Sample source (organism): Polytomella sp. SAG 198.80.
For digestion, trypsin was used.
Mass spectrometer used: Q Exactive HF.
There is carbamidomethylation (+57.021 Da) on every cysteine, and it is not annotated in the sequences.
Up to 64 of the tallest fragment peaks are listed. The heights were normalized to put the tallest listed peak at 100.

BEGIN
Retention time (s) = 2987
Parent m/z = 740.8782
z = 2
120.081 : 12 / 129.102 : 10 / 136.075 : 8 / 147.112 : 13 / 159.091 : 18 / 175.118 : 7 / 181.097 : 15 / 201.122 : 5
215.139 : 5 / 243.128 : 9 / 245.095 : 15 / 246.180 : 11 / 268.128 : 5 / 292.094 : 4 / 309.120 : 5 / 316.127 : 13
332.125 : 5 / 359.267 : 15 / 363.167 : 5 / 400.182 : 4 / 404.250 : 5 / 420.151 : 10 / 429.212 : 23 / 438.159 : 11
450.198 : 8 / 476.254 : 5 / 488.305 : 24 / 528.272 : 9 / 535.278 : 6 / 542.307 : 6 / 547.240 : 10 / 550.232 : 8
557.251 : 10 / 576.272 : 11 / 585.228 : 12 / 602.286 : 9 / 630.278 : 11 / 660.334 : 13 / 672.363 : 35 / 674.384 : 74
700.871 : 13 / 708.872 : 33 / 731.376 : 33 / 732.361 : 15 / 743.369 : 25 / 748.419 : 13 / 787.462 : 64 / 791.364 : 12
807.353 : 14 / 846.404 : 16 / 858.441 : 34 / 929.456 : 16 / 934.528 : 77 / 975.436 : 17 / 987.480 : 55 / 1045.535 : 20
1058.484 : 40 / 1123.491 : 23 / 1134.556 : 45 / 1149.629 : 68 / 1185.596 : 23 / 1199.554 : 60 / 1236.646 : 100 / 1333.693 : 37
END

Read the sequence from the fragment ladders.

The precursor is at m/z 740.8782, its charge is 2+, and its neutral mass is 1479.742 Da.

y series, read from the C-terminus, starting from water plus a proton (19.018):
y1 147.112: +128.094 = K
y2 246.180: +99.068 = V
y3 359.267: +113.087 = L/I
y4 488.305: +129.038 = E
y5 674.384: +186.079 = W
y6 787.462: +113.078 = L/I
y7 934.528: +147.066 = F
y9 1149.629: +215.101 = possibly N + T, or Q + S
y10 1236.646: +87.017 = S
y11 1333.693: +97.047 = P
Between the last y ion and the whole peptide (MH+): 147.06 = M(+15.99)

Take a proton (1.007) as the start and read the b series from the N-terminus:
b2 245.095: +244.088 = possibly D + E, or M(+15.99) + P
b3 332.125: +87.030 = S

That gives M[+15.9949]PS[215.101 Da]FLWELVK; these steps do not settle the rest. Read L as L or I.

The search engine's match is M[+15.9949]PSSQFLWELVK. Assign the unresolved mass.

SQ weighs 215.091, for the gap of 215.101.
Whole peptide: calculated 1479.743 Da, measured 1479.742.

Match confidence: 99%
Fragment ions: 1236.646 = y10, 934.528 = y7, 674.384 = y5, 1149.629 = y9, 787.462 = y6, 1058.484 = b9-CH4SO, 1333.693 = y11, 708.872 = prec-CH4SO^2, 743.369 = b7-CH4SO, 488.305 = y4, 429.212 = int(LWE), 159.091 = Imm-W, 975.436 = b8-H2O, 181.097 = b2-CH4SO, 732.361 = prec-NH3^2, 359.267 = y3, 245.095 = b2, 316.127 = int(WE), 147.112 = y1, 660.334 = int(PSSQFL), 120.081 = Imm-F, 246.180 = y2, 129.102 = y1-H2O, 450.198 = int(SSQF), 268.128 = b3-CH4SO, 332.125 = b3, 363.167 = int(SQF), 400.182 = int(PSSQ)